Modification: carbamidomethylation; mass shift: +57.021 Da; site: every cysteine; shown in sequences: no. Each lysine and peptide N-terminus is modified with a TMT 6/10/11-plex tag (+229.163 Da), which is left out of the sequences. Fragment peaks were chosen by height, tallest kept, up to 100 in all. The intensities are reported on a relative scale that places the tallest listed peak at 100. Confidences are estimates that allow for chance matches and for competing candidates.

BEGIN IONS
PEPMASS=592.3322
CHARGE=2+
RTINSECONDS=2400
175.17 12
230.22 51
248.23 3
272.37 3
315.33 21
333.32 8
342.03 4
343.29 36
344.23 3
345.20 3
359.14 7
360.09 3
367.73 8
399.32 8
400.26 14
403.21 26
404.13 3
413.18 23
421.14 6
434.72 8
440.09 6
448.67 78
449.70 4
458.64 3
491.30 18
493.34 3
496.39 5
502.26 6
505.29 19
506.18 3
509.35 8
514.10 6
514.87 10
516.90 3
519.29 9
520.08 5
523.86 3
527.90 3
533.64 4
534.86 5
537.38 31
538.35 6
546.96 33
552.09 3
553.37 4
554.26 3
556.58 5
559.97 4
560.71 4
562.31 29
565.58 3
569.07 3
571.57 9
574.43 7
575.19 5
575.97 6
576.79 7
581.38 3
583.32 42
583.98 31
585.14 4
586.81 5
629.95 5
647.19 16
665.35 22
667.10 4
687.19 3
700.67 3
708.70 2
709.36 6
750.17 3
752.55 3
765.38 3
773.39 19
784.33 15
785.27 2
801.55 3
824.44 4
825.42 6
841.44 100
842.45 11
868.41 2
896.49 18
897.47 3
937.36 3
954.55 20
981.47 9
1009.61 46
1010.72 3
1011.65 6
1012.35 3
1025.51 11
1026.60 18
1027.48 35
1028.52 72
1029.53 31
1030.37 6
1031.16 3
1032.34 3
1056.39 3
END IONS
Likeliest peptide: IGHQCALR (high, 99%)
Modifications: only the fixed ones
Molecular formula: C47[13C]4H87N16[15N]O13S
Precursor mass error: +0.3 ppm
Matched intensity: 43%
Protein match: Short chain dehydrogenase/reductase family oxidoreductase (PAPYR_3310, A0ABQ8UMA3)
Position in protein: 492-499
Observed mass: 1182.650 Da
Order taken from the database: none
Marked peaks: 175.17 y1; 519.29 y4; 784.33 y6; 841.44 y7; 343.29 b1; 400.26 b2; 537.38 b3; 665.35 b4; 333.32 b4²⁺; 825.42 b5; 896.49 b6; 448.67 b6²⁺; 1009.61 b7; 505.29 b7²⁺; 502.26 y4-NH3; 824.44 y7-NH3; 315.33 a1; 509.35 a3; 583.32 precursor-H2O²⁺; 538.35 b3 M+1; 785.27 y6 M+1; 842.45 y7 M+1; 897.47 b6 M+1; 1010.72 b7 M+1

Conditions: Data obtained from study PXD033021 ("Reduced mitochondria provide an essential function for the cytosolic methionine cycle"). The sample was sourced from Paratrimastix pyriformis. Sample details: material: cells; tmt channels: differential centrifugation subcellular fractions (LOPIT). The digestion used trypsin. The instrument in this experiment was Orbitrap Fusion; ions were fragmented by CID. Fragment m/z values are accurate only to about 0.5.